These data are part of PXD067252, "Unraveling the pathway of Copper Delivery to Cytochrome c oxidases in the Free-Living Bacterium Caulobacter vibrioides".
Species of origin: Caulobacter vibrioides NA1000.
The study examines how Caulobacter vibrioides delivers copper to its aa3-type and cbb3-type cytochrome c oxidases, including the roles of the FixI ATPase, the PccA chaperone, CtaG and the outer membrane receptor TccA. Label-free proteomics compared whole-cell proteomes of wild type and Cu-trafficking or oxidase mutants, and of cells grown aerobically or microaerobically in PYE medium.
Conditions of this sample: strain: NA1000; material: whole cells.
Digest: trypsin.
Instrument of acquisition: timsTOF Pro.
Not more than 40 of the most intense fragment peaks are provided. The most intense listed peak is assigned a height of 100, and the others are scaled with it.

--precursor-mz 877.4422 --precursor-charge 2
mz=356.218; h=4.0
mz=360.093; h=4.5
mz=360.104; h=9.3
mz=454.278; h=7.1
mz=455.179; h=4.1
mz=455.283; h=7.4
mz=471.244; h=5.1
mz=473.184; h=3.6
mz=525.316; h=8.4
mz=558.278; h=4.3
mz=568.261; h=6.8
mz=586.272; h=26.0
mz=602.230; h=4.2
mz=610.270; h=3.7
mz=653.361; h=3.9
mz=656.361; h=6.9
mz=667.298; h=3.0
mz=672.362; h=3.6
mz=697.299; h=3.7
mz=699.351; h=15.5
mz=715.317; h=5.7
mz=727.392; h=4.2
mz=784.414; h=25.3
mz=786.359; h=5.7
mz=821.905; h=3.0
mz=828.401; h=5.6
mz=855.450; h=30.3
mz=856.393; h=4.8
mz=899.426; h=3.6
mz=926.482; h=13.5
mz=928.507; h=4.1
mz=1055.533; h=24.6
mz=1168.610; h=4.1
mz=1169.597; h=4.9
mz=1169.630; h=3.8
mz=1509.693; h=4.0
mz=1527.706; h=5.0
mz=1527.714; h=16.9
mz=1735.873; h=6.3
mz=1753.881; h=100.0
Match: IIEDDLEAAGAMAHGLK (prob. 99%)
PTMs: none
Calculated monoisotopic mass: 1752.8716 Da
Precursor error: -1.0 ppm
Explained intensity: 80%
Bond coverage: 12 of 16
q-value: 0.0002
Protein match: Two-component response regulator (CCNA_02845, A0A0H3CD88)
Residues: 5-21
Measured neutral mass: 1752.870 Da
Termini: one end was not made by the enzyme
Fragment assignments: 356.218: b3, 360.104: internal-EDD, 454.278: y4, 471.244: b4, 473.184: internal-IEDD, 525.316: y5, 558.278: a5, 568.261: b5-H2O, 586.272: b5, 656.361: y6, 699.351: b6, 727.392: y7, 784.414: y8, 828.401: b7, 855.450: y9, 899.426: b8, 926.482: y10, 1055.533: y11, 1168.610: y12, 1509.693: y15-H2O, 1527.714: y15, 1753.881: p